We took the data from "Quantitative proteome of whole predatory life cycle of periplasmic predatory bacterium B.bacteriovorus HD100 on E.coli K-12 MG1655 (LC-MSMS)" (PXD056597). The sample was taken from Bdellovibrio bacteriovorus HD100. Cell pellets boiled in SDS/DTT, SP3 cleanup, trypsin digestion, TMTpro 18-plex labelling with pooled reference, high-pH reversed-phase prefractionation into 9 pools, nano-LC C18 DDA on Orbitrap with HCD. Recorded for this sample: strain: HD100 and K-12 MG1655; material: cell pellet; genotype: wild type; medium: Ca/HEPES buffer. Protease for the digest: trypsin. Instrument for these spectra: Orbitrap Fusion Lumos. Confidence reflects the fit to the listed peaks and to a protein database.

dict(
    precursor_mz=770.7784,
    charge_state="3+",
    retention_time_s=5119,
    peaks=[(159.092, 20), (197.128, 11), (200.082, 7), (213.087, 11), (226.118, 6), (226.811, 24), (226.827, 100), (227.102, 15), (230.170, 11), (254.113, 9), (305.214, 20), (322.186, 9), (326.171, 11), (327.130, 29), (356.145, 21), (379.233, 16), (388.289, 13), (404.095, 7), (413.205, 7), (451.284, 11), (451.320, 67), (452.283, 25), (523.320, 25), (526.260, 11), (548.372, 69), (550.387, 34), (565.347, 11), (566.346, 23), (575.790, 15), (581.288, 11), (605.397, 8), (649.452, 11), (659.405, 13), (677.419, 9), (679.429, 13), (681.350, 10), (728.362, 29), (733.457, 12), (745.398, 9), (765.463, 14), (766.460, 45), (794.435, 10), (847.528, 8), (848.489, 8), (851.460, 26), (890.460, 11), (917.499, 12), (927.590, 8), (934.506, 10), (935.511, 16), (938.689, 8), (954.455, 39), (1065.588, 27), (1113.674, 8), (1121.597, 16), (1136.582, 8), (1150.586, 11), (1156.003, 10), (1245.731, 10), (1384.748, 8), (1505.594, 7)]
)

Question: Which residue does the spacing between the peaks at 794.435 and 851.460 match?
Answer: The gap is 57.025, which matches glycine (G), residue mass 57.021.

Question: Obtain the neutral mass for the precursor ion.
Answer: A neutral mass of 2309.313 Da follows from (m/z − 1.00728) × 3.

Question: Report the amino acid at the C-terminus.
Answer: Lysine, i.e. K.

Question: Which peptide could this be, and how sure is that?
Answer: [+304.2071]-FDNIGLTPEELQVVK[+304.2071] - 0.99

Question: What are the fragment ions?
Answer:
451.320 → y1
550.387 → y2
1065.588 → b7
851.460 → b5
452.283 → b1
356.145 → int(PEE)
305.214 → tag ion
649.452 → y3
794.435 → b4
681.350 → b3
1245.731 → y8